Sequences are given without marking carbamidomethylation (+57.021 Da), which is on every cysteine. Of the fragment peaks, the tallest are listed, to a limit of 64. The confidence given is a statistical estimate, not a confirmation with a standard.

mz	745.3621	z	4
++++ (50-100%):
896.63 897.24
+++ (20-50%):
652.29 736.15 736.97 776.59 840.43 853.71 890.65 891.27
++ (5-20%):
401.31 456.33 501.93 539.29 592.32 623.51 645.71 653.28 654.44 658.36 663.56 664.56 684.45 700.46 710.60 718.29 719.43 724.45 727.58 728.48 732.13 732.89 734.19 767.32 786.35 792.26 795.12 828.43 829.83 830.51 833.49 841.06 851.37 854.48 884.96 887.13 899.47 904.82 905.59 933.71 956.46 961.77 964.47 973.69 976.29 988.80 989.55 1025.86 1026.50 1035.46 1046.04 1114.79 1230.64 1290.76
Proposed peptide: YQEAIEHYTAAIDLDKDNHVLYSNR [99%]
Molecular formula: C131H196N36O44
Explained intensity: 35%
Cleavages seen: 12 of 24
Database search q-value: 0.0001
Order not fixed by the main ion series: Y1-Q2, A4-I5, H7-A10, L14-D15, K16-D17, N18-V20, Y22-R25
Assigned peaks: 539.29 (y4) | 652.29 (y5) | 501.93 (y8(2+)) | 623.51 (y10(2+)) | 736.97 (y12(2+)) | 795.12 (y13(2+)) | 851.37 (y14(2+)) | 887.13 (y15(2+)) | 792.26 (y20(3+)) | 853.71 (y22(3+)) | 896.63 (y23(3+)) | 734.19 (b6) | 776.59 (b20(3+)) | 653.28 (y5 iso1)

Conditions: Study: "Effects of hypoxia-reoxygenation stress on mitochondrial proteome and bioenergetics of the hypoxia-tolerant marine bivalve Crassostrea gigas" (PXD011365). Sample source (organism): Magallana gigas. Gill mitochondria isolated; total proteins separated by 1D PAGE and in-gel trypsin digested (LTQ Orbitrap Classic), or phosphoproteins enriched with Pro-Q Diamond, short 1D PAGE cleanup, in-gel digestion, StageTips; C18 nanoLC, data-dependent CID MS/MS on LTQ Orbitrap Velos. The sample: material: gill mitochondria; extract: phosphoprotein-enriched mitochondrial proteins. Digested with trypsin. Fragments were measured at unit resolution, so match them within 0.5 m/z.